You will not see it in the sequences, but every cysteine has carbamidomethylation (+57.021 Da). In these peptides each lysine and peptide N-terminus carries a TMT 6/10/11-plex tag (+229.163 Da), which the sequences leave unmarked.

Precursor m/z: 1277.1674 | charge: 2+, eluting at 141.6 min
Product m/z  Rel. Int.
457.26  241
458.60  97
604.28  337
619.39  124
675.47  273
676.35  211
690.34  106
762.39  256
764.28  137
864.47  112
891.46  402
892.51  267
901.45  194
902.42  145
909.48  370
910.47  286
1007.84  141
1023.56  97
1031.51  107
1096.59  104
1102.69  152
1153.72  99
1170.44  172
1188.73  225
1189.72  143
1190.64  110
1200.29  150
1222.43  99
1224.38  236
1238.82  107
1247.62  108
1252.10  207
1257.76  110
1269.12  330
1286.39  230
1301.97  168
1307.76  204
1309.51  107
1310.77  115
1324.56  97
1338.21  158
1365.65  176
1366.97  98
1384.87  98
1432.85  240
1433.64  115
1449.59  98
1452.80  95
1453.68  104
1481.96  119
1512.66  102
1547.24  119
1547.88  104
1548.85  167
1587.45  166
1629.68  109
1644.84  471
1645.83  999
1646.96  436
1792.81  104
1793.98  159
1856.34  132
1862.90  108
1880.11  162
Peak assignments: 901.45 = y5, 1188.73 = y8 +SSI, 1547.88 = y11 +TEE, 1644.84 = y12 +P, 457.26 = b2 +NL, 604.28 = b3 +F, 675.47 = b4 +A, 762.39 = b5 +S, 909.48 = b6 +F, 1365.65 = b10, 1452.80 = b11 +S, 891.46 = b6-H2O, 1269.12 = prec-NH3++, 1189.72 = y8 iso1, 1453.68 = b11 iso1
Ranked matches:
1. NLFASFPTEESSINYTFK	0.99
PTMs: only the fixed ones | Calculated mass: 2552.3205 Da | Mass error: -0.1 ppm | Share of listed intensity explained: 31% | Bond coverage: 9 of 17 | Source protein: E3 SUMO-protein ligase RanBP2 (RANBP2, P49792) | Residues whose order the peaks leave open: N1-L2, T8-E10, S12-I13, N14-K18

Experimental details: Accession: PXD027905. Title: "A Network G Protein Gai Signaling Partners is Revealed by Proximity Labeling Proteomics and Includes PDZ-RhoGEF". The biological source of the sample is Homo sapiens. The proteins were cleaved with trypsin. Which instrument and fragmentation? Orbitrap Fusion and CID. Low-resolution MS/MS; allow 0.5 m/z on fragment masses.